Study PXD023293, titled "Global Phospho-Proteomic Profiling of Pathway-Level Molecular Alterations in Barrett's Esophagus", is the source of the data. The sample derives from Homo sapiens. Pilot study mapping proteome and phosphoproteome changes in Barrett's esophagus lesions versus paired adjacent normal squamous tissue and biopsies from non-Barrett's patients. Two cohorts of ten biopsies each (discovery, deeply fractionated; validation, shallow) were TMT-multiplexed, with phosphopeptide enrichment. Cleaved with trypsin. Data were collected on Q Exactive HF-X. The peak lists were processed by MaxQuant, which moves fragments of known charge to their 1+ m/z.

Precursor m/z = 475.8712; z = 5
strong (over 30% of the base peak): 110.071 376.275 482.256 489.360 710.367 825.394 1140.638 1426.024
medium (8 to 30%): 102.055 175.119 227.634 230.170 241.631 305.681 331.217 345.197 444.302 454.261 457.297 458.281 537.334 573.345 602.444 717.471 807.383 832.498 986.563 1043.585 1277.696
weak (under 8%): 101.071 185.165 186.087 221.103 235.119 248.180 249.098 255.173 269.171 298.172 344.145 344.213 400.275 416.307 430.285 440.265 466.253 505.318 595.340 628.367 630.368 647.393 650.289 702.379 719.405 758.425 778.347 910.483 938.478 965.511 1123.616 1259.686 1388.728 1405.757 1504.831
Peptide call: (tmt)-TLEGQLVQHPGPGIPRPGHR (99%)
Modifications: a TMT 6/10/11-plex tag on the N-terminus; Monoisotopic mass: 2374.3185 Da; Precursor error: +0.5 ppm; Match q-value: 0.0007; From protein: Unconventional myosin-XVIIIa (MYO18A, Q92614); Species: Homo sapiens; Precursor neutral mass: 2374.320 Da; Order not fixed by the main ion series: P12-I14, P15-R16, P17-H19
What each peak is: 101.071 -> imm(Q), 102.055 -> imm(E), 110.071 -> imm(H), 175.119 -> y1, 230.170 -> cleaved tag, 331.217 -> b1, 416.307 -> a2, 444.302 -> b2, 466.253 -> y4, 573.345 -> b3, 630.368 -> b4, 702.379 -> y6-NH3, 719.405 -> y6, 758.425 -> b5, 986.563 -> y9, 1043.585 -> y10, 1123.616 -> y11-NH3, 1140.638 -> y11, 1277.696 -> y12, 1388.728 -> y13-NH3, 1405.757 -> y13, 1504.831 -> y14